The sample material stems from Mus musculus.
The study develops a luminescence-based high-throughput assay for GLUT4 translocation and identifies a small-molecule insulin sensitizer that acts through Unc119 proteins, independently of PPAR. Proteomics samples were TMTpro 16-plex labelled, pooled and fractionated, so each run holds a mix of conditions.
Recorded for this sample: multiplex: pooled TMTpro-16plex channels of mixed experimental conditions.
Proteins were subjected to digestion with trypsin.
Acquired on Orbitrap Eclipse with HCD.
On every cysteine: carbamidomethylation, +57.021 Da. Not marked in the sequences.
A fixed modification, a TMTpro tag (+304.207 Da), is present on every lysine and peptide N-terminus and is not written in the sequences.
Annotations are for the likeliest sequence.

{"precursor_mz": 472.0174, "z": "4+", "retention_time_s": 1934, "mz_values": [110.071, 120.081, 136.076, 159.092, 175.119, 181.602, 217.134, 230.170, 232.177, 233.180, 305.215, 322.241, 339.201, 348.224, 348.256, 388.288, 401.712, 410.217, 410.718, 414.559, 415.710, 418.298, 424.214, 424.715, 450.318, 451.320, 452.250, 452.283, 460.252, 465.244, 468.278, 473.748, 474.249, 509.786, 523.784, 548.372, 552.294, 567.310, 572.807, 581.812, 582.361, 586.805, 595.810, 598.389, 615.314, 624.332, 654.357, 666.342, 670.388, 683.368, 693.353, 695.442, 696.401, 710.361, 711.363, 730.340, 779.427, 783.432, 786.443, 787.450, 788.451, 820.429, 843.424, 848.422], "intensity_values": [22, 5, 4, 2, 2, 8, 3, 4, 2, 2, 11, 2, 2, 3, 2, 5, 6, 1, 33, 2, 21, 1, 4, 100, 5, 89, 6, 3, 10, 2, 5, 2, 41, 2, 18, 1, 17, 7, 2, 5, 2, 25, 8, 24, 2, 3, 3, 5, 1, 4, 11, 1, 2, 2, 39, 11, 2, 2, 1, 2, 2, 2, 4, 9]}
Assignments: 451.32 y1, 598.39 y2, 695.44 y3, 348.22 y3²⁺, 452.28 b1, 567.31 b2, 624.33 b3, 711.36 b4, 848.42 b5, 424.72 b5²⁺, 474.25 b6²⁺, 523.78 b7²⁺, 552.29 b8²⁺, 595.81 b9²⁺, 693.35 b4-H2O, 415.71 b5-H2O²⁺, 465.24 b6-H2O²⁺, 586.81 b9-H2O²⁺, 683.37 a4, 820.43 a5, 110.07 immonium H, 120.08 immonium F, 305.22 whole tag
Possible peptides: {"FN[Deamidated]GSHVVGSPFK": "confident, 99%"}
PTMs: deamidation on N2 | Monoisotopic mass: 1884.0391 Da | Mass error: +0.7 ppm | Order taken from the database: none